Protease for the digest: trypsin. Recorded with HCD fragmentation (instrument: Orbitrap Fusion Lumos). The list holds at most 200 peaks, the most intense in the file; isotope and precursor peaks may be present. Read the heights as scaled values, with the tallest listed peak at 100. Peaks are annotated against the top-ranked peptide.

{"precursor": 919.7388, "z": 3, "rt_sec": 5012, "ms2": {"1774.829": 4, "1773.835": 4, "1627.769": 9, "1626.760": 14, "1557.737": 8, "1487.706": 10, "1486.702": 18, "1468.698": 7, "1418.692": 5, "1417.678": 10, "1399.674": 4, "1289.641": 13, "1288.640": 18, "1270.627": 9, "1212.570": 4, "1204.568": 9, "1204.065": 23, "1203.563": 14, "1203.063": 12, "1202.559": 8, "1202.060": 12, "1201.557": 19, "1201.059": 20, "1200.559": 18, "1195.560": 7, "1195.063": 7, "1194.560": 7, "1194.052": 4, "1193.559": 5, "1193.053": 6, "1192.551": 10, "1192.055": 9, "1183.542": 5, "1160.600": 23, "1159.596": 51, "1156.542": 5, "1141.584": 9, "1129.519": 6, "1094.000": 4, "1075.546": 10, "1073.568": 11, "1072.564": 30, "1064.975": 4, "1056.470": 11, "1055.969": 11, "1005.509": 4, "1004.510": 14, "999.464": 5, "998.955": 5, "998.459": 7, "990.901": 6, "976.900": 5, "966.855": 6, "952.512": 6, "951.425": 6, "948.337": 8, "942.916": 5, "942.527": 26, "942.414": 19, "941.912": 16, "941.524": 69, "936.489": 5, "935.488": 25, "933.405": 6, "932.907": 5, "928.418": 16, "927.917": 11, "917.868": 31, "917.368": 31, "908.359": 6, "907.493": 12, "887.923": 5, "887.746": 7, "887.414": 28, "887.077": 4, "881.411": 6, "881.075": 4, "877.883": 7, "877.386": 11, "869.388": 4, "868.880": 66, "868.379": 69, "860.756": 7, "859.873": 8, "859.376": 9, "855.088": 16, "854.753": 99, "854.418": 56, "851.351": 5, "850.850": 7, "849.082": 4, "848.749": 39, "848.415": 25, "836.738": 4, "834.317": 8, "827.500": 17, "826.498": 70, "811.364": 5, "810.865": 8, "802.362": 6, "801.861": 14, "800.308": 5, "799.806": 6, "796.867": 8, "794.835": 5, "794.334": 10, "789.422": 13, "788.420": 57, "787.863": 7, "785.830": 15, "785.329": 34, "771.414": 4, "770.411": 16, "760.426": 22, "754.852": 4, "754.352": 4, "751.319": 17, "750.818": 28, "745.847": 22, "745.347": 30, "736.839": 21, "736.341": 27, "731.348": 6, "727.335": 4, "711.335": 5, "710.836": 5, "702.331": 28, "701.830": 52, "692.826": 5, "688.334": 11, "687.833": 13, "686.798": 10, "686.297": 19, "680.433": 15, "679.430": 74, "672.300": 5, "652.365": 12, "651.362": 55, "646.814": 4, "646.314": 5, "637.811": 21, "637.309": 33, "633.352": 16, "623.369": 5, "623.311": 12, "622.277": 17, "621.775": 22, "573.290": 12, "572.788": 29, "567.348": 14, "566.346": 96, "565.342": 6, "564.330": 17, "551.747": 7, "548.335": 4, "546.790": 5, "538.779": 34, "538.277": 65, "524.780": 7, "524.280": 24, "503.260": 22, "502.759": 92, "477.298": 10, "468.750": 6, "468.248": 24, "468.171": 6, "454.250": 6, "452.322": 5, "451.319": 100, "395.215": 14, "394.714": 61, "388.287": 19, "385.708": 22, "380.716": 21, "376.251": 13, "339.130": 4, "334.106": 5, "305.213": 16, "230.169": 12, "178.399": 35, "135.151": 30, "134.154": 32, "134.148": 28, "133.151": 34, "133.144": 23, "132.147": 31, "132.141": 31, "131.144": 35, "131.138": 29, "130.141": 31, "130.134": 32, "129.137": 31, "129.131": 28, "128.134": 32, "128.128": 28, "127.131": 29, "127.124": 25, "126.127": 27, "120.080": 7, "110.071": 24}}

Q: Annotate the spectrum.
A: 110.071 is H immonium | 120.080 is F immonium | 126.127 is tag reporter | 127.124 is tag reporter | 127.131 is tag reporter | 128.128 is tag reporter | 128.134 is tag reporter | 129.131 is tag reporter | 129.137 is tag reporter | 130.134 is tag reporter | 130.141 is tag reporter | 131.138 is tag reporter | 131.144 is tag reporter | 132.141 is tag reporter | 132.147 is tag reporter | 133.144 is tag reporter | 133.151 is tag reporter | 134.148 is tag reporter | 134.154 is tag reporter | 135.151 is tag reporter | 305.213 is tag ion | 334.106 is internal-SMD | 376.251 is b1 | 385.708 is b5-H2O++ | 394.714 is b5++ | 395.215 is b5++ isotope | 451.319 is y1 | 452.322 is y1 isotope | 468.248 is b6++ | 468.750 is b6++ isotope | 477.298 is b2 | 502.759 is b7-H3PO4++ | 503.260 is b7-H3PO4++ isotope | 538.277 is b8-H3PO4++ | 538.779 is b8-H3PO4++ isotope | 548.335 is y2-H2O | 551.747 is b7++ | 564.330 is b3 | 566.346 is y2 | 567.348 is y2 isotope | 621.775 is b9-H3PO4++ | 622.277 is b9-H3PO4++ isotope | 623.369 is a4 | 633.352 is b4-H2O | 651.362 is b4 | 652.365 is b4 isotope | 679.430 is y3 | 680.433 is y3 isotope | 686.297 is b10-H3PO4++ | 686.798 is b10-H3PO4++ isotope | 750.818 is b11-H3PO4++ | 751.319 is b11-H3PO4++ isotope | 760.426 is a5 | 770.411 is b5-H2O | 771.414 is b5-H2O isotope | 788.420 is b5 | 789.422 is b5 isotope | 794.334 is b12-H3PO4++ | 794.835 is b12-H3PO4++ isotope | 799.806 is b11++ | 800.308 is b11++ isotope | 826.498 is y4 | 827.500 is y4 isotope | 834.317 is b12-H2O++ | 887.077 is prec-H3PO4+++ | 907.493 is a6 | 917.368 is b14-H3PO4++ | 917.868 is b14-H3PO4++ isotope | 935.488 is b6 | 936.489 is b6 isotope | 941.524 is y5 | 942.527 is y5 isotope | 990.901 is b15-H3PO4++ | 1004.510 is b7-H3PO4 | 1005.509 is b7-H3PO4 isotope | 1072.564 is y6 | 1073.568 is y6 isotope | 1075.546 is b8-H3PO4 | 1141.584 is y7-H2O | 1159.596 is y7 | 1160.600 is y7 isotope | 1270.627 is y8-H2O | 1288.640 is y8 | 1289.641 is y8 isotope | 1399.674 is y9-H2O | 1417.678 is y9 | 1418.692 is y9 isotope | 1486.702 is y10-H3PO4 | 1487.706 is y10-H3PO4 isotope | 1557.737 is y11-H3PO4

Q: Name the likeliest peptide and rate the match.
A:
1. (tmtpro)-ATSSHFS(ph)AS(ph)EESMDFLDK(tmtpro) | 0.99